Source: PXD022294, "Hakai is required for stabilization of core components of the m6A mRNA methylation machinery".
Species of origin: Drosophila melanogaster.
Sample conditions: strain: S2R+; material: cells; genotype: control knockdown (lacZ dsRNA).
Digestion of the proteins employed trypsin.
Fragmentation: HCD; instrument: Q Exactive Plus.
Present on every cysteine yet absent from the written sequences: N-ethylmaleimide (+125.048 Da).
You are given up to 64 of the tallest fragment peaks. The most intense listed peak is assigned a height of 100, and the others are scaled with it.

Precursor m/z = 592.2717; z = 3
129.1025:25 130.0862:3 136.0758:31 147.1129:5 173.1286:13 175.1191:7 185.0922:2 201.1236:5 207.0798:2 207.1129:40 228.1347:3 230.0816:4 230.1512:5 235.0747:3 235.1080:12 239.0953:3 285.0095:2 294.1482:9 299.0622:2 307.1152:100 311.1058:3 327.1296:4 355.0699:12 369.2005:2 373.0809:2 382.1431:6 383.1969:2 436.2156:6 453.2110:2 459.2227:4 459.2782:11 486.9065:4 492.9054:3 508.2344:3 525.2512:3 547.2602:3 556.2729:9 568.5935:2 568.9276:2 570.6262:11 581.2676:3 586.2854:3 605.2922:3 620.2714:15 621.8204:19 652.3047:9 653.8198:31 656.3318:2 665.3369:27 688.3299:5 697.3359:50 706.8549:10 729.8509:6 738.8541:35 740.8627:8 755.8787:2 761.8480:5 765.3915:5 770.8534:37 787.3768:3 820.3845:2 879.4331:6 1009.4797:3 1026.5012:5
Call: AYM[Oxidation]SPNM[Oxidation]QFVDAGRR
Conf.: probable
PTMs: oxidation on M3 and oxidation on M7; Calculated mass: 1773.7927 Da; Matched intensity: 48%; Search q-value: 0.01; Source protein: Secretory 24CD, isoform C (Sec24CD, M9PC99); Organism: Drosophila melanogaster; Precursor neutral mass: 1773.793 Da
Ion assignments: 136.0758 Y immonium, 175.1191 y1, 207.1129 a2, 235.1080 b2, 382.1431 b3, 459.2782 y4, 568.5935 y14 3+, 568.9276 y14 3+ isotope, 605.2922 y10 2+, 621.8204 y11-CH4SO 2+, 653.8198 y11 2+, 665.3369 y12-CH4SO 2+, 688.3299 y12-H2O 2+, 697.3359 y12 2+, 738.8541 y13-CH4SO 2+, 761.8480 y13-H2O 2+, 770.8534 y13 2+
Probably mixed in: SLDHQAINFKPNDM[Oxidation]K [z=3] - 147.1129 y1, 201.1236 b2, 294.1482 y2, 453.2110 b4, 581.2676 b5, 620.2714 y5, 652.3047 b6, 765.3915 b7, 879.4331 b8, 1009.4797 y8, 1026.5012 b9